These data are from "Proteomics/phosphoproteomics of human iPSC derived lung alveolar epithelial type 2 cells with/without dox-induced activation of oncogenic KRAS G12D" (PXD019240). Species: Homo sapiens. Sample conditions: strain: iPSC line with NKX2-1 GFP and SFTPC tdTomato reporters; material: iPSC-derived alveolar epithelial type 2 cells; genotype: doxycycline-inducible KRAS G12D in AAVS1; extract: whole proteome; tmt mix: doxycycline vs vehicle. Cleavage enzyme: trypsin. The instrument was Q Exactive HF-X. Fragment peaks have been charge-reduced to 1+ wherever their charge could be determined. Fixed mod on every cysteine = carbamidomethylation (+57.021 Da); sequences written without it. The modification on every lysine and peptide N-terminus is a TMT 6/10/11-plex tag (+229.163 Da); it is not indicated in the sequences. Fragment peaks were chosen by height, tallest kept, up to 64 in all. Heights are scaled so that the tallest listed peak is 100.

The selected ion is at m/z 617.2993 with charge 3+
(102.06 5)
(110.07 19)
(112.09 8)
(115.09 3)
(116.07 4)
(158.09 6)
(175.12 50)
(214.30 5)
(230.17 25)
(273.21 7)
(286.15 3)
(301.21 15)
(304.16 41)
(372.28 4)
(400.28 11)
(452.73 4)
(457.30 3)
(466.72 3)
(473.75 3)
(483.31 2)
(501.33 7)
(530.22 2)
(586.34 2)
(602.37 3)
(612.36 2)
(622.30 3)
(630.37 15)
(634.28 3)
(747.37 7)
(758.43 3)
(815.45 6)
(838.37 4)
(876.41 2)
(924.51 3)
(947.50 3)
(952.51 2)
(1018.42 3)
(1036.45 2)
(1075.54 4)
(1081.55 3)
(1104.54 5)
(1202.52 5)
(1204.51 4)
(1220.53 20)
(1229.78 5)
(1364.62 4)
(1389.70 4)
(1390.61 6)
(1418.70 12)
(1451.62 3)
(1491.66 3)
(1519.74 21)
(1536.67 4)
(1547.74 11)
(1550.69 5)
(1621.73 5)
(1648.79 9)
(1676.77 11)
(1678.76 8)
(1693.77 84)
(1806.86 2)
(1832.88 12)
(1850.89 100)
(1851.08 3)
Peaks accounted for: y1 175.12, y2 304.16, y5 634.28, y6 747.37, y10 1220.53, b1 301.21, b2 400.28, b3 501.33, b4 630.37, b5 758.43, b6 815.45, b7 952.51, y1-NH3 158.09, y2-H2O 286.15, y4-NH3 530.22, y8-NH3 1018.42, y10-H2O 1202.52, b3-H2O 483.31, b4-H2O 612.36, a1 273.21, a2 372.28, a4 602.37, a7 924.51, imm E 102.06, imm H 110.07, imm R-NH3 112.09, whole tag 230.17
Likeliest peptide: AVTEQGHELSNEER + a sodium ion in place of a proton (+21.982 Da) (site open)
Reliability: fairly high
Could also be: none close
Measured neutral mass: 1848.876 Da